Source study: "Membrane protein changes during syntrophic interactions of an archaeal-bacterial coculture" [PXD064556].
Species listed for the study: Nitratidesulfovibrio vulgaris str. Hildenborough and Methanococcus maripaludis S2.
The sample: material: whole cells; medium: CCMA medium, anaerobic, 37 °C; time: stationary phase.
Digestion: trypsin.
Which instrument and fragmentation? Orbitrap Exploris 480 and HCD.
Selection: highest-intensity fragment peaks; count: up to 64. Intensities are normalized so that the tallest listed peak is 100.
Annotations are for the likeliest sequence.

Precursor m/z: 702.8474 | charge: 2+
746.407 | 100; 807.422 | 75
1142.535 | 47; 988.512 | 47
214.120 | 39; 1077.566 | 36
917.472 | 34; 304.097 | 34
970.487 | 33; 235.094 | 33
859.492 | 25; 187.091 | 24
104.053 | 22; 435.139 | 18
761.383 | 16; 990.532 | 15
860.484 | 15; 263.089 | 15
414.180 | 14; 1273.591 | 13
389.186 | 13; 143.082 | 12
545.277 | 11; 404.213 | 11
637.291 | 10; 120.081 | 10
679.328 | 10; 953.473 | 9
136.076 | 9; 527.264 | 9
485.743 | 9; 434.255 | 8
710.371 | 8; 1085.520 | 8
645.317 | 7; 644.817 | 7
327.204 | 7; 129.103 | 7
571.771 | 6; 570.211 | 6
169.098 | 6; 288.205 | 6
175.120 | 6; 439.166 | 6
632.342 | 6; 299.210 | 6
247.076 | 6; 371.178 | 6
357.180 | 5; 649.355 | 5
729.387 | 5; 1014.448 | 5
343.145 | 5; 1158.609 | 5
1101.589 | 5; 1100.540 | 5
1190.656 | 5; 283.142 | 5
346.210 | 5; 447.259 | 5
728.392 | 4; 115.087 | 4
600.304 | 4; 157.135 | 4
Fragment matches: y1 +R 175.120, y2 +L 288.205, y5 +TQD 632.342, y6 +E 761.383, y8 +GV 917.472, y9 +A 988.512, y10 +I 1101.589, y11 +G 1158.609, b2 +MD 247.076, b3 +G 304.097, QDL internal 357.180, immonium M 104.053
Call: MDGIAGVETQDLR (confidence 99%)
Formula: C57H97N17O22S
Theoretical neutral mass: 1403.6715 Da
Backbone bonds with an ion: 8 of 12
Neutral mass: 1403.680 Da
Residues the ladder does not order: M1-D2, G6-V7, T9-D11
Further peaks fit a co-eluting peptide: AAALSMIPTTTGAAK [z=2] - b2 143.082, b3 214.120, b4 327.204, y4 346.210, y5 447.259, b6 545.277, y7 649.355, y8 746.407, y9 859.492, y10 990.532, y11 1077.566, y12 1190.656